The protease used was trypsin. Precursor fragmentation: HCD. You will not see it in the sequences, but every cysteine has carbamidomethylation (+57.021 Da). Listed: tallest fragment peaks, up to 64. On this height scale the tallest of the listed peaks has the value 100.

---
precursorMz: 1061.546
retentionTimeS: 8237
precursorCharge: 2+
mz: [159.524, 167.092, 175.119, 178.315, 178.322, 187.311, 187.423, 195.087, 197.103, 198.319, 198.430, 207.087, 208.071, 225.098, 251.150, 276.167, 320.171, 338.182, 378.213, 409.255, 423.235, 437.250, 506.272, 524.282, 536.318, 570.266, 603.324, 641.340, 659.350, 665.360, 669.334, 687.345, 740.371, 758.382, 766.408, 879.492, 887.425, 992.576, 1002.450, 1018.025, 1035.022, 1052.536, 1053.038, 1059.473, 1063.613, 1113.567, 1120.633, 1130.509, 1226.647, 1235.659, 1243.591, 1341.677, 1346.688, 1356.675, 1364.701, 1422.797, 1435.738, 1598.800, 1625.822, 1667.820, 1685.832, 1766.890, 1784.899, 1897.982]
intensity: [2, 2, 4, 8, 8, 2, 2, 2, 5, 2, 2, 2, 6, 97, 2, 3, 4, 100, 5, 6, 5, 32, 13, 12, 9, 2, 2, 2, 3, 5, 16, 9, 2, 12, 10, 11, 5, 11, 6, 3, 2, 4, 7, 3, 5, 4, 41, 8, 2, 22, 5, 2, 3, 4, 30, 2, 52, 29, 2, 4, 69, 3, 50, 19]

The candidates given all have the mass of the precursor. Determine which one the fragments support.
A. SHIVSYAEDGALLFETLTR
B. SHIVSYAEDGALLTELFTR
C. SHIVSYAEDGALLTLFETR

B fits best. Matched fragment ions of the b and y series: 27 for A, 30 for B and 28 for C.

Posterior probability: 99%
Ion assignments: y1 at 175.119 | y2 at 276.167 | y3 at 423.235 | y4 at 536.318 | y5 at 665.360 | y6 at 766.408 | y7 at 879.492 | y8 at 992.576 | y9 at 1063.613 | y10 at 1120.633 | y11 at 1235.659 | y12 at 1364.701 | y13 at 1435.738 | y14 at 1598.800 | y15 at 1685.832 | y16 at 1784.899 | y17 at 1897.982 | y18++ at 1018.025 | b2 at 225.098 | b3 at 338.182 | b4 at 437.250 | b5 at 524.282 | b6 at 687.345 | b7 at 758.382 | b8 at 887.425 | b9 at 1002.450 | b10 at 1059.473 | b11 at 1130.509 | b12 at 1243.591 | b13 at 1356.675 | y12-H2O at 1346.688 | y15-H2O at 1667.820 | y16-H2O at 1766.890 | b2-H2O at 207.087 | b3-H2O at 320.171 | b5-H2O at 506.272 | b6-H2O at 669.334 | b7-H2O at 740.371 | a2 at 197.103 | a4 at 409.255 | a6 at 659.350 | parent-H2O++ at 1052.536 | parent-NH3++ at 1053.038 | internal-HI at 251.150